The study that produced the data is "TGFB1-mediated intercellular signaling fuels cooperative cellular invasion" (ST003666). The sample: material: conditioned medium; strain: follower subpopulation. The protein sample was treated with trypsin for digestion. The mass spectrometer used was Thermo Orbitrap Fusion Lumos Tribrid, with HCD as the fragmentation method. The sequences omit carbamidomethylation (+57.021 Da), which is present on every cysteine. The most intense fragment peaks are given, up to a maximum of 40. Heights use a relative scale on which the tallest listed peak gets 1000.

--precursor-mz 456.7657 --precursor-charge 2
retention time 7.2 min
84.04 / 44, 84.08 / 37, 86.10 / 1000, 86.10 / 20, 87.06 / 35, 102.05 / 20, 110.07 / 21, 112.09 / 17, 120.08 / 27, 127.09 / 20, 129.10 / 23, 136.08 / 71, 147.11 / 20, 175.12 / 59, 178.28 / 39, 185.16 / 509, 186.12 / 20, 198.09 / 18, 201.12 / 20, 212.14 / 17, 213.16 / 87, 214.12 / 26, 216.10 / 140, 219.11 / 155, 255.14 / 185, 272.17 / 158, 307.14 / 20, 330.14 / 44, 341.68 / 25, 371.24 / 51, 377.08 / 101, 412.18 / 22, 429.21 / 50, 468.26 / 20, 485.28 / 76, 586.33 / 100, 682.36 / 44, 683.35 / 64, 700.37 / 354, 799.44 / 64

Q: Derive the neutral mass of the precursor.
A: Computed: 911.517 Da. Method: (m/z − 1.00728) × 2.

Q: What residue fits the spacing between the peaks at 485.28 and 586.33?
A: Subtraction gives 101.05, which matches the residue mass of threonine (T) (101.05).

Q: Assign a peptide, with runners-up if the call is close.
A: IVNTNVPR
Confidence: almost certain
Other possibilities: none in contention

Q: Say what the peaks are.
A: imm L/I = 86.10 | imm N = 87.06 | imm R-NH3 = 112.09 | y1+ = 175.12 | a2+ = 185.16 | internal-VN-CO = 186.12 | internal-NT-H2O = 198.09 | b2+ = 213.16 | internal-VN = 214.12 | internal-NT = 216.10 | y2-NH3+ = 255.14 | y2+ = 272.17 | internal-NTN = 330.14 | y6-H2O++ = 341.68 | y3+ = 371.24 | internal-VNTN = 429.21 | y4-NH3+ = 468.26 | y4+ = 485.28 | y5+ = 586.33 | y6-H2O+ = 682.36 | y6-NH3+ = 683.35 | y6+ = 700.37 | y7+ = 799.44

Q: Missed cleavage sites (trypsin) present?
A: None present.